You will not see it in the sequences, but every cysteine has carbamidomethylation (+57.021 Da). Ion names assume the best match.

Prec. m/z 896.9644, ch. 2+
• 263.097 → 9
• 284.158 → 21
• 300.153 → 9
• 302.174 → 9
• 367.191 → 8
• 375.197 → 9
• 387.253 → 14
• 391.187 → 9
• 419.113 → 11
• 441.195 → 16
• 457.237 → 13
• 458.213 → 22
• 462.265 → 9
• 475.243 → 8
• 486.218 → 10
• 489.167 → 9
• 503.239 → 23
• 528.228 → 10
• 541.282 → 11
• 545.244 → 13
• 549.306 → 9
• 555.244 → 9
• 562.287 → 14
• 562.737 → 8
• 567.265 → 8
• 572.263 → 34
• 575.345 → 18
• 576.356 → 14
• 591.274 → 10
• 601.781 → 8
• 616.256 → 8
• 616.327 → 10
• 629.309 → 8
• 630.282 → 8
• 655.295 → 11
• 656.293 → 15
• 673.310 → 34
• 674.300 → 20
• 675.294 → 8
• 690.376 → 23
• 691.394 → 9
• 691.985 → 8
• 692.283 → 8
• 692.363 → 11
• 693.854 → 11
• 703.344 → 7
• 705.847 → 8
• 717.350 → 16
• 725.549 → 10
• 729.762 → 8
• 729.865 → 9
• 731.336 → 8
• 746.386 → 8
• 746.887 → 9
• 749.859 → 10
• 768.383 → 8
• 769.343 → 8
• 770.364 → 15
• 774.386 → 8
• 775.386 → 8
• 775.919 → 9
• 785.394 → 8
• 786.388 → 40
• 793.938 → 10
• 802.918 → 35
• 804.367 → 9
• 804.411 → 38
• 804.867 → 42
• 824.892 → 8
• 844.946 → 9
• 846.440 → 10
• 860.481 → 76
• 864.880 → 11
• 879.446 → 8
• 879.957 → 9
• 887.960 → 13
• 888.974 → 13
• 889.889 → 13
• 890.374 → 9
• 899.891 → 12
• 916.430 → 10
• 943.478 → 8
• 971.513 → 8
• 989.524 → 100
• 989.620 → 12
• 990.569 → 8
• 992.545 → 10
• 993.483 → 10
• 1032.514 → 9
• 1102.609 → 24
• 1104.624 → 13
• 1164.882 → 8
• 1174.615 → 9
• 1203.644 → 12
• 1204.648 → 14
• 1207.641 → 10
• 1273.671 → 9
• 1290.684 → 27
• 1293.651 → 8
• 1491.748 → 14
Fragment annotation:
- y4, 462.265
- y5 +I, 575.345
- y6 +D, 690.376
- y8 +GI, 860.481
- y9 +E, 989.524
- y10 +I, 1102.609
- y11 +T, 1203.644
- y12 +S, 1290.684
- y14 +SN, 1491.748
- y14^2, 746.386
- y15^2 +L, 802.918
- b3 +STL, 302.174
- b5 +SN, 503.239
- b8 +STI, 804.411
- y9-H2O, 971.513
- y12-NH3, 1273.671
- y13-H2O^2, 693.854
- y15-H2O^2, 793.938
- y16-NH3^2, 844.946
- b3-H2O, 284.158
- b5-NH3, 486.218
- b6-H2O, 572.263
- b7-H2O, 673.310
- b7-NH3, 674.300
- b8-H2O, 786.388
- b9-NH3, 916.430
- a5, 475.243
- precursor-H2O^2, 887.960
- internal IEG, 300.153
- y14^2 iso1, 746.887
- y11 iso1, 1204.648
Candidates:
1) STLSNSTIEGIDIMAIK - 99%
Elemental formula: C76H133N19O28S
Theoretical neutral mass: 1791.9288 Da
Error: -8.1 ppm
Matched intensity: 49%
Stretches of unproven order: S1-T2, S4-N5, G10-I11, M14-K17

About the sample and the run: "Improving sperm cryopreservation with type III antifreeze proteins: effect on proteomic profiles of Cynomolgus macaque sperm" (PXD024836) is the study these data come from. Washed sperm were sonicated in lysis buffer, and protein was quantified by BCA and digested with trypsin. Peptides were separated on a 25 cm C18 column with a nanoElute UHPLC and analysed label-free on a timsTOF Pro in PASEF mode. Conditions of this sample: organism: Macaca fascicularis; material: sperm. Digest: trypsin. Tandem mass spectra were obtained on timsTOF Pro.